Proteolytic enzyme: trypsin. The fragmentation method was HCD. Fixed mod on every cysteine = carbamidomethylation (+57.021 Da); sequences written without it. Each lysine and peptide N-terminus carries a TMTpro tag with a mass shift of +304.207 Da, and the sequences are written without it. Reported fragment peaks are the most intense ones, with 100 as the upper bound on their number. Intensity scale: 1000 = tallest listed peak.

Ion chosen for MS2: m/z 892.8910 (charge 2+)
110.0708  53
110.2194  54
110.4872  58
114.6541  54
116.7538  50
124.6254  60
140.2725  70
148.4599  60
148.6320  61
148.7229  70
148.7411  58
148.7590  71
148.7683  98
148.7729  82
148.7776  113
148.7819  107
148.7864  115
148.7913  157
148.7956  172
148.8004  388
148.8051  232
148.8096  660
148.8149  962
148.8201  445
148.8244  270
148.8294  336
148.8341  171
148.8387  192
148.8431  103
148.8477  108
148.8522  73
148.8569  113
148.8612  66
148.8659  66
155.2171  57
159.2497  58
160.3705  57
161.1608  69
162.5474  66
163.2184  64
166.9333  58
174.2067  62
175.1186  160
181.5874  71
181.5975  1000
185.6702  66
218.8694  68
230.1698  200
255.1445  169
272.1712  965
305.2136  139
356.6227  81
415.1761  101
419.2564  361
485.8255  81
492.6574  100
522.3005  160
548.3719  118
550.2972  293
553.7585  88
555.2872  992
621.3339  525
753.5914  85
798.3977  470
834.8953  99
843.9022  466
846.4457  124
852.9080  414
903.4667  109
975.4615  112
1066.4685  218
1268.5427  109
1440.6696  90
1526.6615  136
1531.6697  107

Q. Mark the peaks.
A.
y1 +R: 175.1186
y2 +P: 272.1712
y5 +PGE: 555.2872
b1 +N: 419.2564
b2 +M: 550.2972
b3 +A: 621.3339
b6 +PGA: 846.4457
b7 +G: 903.4667
y2-NH3: 255.1445
y11-H3PO4: 1066.4685
y13-H3PO4: 1268.5427
a2: 522.3005
prec-H3PO4²⁺: 843.9022
tag ion: 305.2136

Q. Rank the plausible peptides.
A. NMAPGAGCS[Phospho]PGEPR [99%]

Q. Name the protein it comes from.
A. 182 kDa tankyrase-1-binding protein (Tnks1bp1, P58871), residues 1282 to 1295.